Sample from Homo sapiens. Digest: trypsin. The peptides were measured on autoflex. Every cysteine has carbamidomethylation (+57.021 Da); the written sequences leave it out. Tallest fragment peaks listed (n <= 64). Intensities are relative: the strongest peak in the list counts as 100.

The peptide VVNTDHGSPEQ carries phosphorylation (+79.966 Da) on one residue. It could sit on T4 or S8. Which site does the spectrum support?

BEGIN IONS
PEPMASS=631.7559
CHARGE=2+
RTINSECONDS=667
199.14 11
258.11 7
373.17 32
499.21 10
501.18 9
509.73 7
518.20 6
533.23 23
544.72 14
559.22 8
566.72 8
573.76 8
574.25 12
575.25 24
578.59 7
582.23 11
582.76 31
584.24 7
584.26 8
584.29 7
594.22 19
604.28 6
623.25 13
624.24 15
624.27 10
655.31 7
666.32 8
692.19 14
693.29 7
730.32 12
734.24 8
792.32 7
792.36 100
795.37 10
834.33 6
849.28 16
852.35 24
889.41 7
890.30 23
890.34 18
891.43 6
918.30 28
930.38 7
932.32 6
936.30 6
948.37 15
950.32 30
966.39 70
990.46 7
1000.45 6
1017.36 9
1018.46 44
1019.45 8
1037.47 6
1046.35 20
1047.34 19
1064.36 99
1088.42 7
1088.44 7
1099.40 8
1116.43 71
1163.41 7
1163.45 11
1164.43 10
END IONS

It is on S8, making the peptide VVNTDHGS(ph)PEQ. b6 at 666.32, y6 at 734.24 and y7 at 849.28 will fit S8 but will not fit T4.

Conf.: confident
Assignments: 792.36 -> b8-H3PO4, 1064.36 -> y9, 1116.43 -> b10, 966.39 -> y9-H3PO4, 1018.46 -> b10-H3PO4, 373.17 -> y3, 582.76 -> parent-H3PO4 2+, 950.32 -> y8, 852.35 -> y8-H3PO4, 533.23 -> y10-H3PO4 2+, 1046.35 -> y9-H2O, 1047.34 -> y9-NH3, 890.34 -> b8, 849.28 -> y7, 623.25 -> parent-NH3 2+, 199.14 -> b2, 582.23 -> y10 2+, 1163.45 -> y10, 499.21 -> y5-H3PO4, 734.24 -> y6, 1099.40 -> b10-NH3, 666.32 -> b6, 1088.44 -> a10, 889.41 -> b9-H3PO4, 509.73 -> b10-H3PO4 2+, 258.11 -> y2-H2O, 932.32 -> y8-H2O